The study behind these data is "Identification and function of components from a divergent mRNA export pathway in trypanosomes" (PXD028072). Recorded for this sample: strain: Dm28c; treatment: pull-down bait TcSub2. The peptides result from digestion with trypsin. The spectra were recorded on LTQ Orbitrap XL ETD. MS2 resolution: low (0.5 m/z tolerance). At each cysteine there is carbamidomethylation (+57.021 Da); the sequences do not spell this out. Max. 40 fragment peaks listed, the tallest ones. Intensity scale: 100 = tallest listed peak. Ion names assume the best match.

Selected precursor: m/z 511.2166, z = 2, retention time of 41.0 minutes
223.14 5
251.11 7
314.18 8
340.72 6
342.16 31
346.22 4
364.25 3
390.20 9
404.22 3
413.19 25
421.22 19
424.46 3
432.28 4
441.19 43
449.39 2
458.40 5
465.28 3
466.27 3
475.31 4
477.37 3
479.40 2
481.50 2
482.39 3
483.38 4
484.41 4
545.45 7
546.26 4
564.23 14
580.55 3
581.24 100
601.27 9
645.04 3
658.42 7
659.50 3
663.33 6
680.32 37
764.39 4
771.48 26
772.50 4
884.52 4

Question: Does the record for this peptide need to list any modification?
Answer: Yes, namely cyclisation to pyroglutamate on the N-terminus.

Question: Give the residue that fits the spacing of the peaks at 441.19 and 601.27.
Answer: The interval measures 160.08 and matches cysteine (C) with carbamidomethylation, residue mass 160.03.

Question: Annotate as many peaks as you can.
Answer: 421.22: y(3) +CNK | 581.24: y(4) +C | 680.32: y(5) +V | 340.72: y(5)^2 | 390.20: y(6)^2 +V | 342.16: b(3) +[Gln->pyro-Glu]-QMV | 441.19: b(4) +V | 601.27: b(5) +C | 404.22: y(3)-17 | 564.23: y(4)-17 | 663.33: y(5)-17 | 314.18: a(3) | 413.19: a(4)

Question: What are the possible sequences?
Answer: {"[Gln->pyro-Glu]-QMVVCCNK": "99%"}

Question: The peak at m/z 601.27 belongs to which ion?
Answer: m/z 601.27 is labelled b(5), which refers to the first 5 residues (QMVVC), charge 1+.

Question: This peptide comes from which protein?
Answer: Elongation factor 1-alpha (Ef-1-alpha) (TCDM_04654, V5DGZ5), residues 147 to 154.

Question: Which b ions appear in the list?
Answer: b3, b4 and b5.